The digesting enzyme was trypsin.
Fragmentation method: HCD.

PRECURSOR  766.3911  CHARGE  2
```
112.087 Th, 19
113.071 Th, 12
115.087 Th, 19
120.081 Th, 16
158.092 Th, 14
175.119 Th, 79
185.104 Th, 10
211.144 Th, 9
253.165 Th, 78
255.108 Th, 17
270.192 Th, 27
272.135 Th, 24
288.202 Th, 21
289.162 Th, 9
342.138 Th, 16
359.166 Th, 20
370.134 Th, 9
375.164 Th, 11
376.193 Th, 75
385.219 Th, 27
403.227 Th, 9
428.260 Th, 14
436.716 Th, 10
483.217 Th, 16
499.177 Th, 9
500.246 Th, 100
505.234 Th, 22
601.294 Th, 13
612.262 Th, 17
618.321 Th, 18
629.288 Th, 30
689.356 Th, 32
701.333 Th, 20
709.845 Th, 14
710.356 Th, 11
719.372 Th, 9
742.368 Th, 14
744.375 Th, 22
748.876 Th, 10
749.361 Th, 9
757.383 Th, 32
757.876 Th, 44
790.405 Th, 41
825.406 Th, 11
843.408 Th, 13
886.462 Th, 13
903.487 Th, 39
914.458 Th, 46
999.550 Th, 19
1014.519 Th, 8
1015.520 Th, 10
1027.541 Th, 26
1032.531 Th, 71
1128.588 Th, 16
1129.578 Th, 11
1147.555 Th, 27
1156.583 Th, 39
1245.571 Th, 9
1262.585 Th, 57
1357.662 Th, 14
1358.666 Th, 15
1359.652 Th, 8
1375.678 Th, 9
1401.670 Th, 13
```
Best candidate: IRDDELTAIESNR
Confidence: 0.99
Elemental formula: C62H106N20O25; Precursor mass error: +2.5 ppm; Explained intensity: 81%; Backbone bonds with an ion: 12 of 12; Cleavage: one end was not made by the enzyme
Assignments:
175.12: y1 +R
289.16: y2 +N
376.19: y3 +S
505.23: y4 +E
618.32: y5 +I
689.36: y6 +A
790.41: y7 +T
903.49: y8 +L
1032.53: y9 +E
1147.56: y10 +D
1262.59: y11 +D
709.85: y12(2+) +R
270.19: b2 +IR
385.22: b3 +D
500.25: b4 +D
629.29: b5 +E
742.37: b6 +L
914.46: b8 +TA
1027.54: b9 +I
1156.58: b10 +E
1357.66: b12 +SN
158.09: y1-NH3
272.14: y2-NH3
359.17: y3-NH3
601.29: y5-NH3
886.46: y8-NH3
1014.52: y9-H2O
1401.67: y12-NH3
701.33: y12-NH3(2+)
253.17: b2-NH3
483.22: b4-NH3
612.26: b5-NH3
825.41: b7-H2O
999.55: a9
1128.59: a10
757.38: precursor-H2O(2+)
757.88: precursor-NH3(2+)
112.09: immonium R-NH3
1015.52: y9-H2O+i
1358.67: b12+i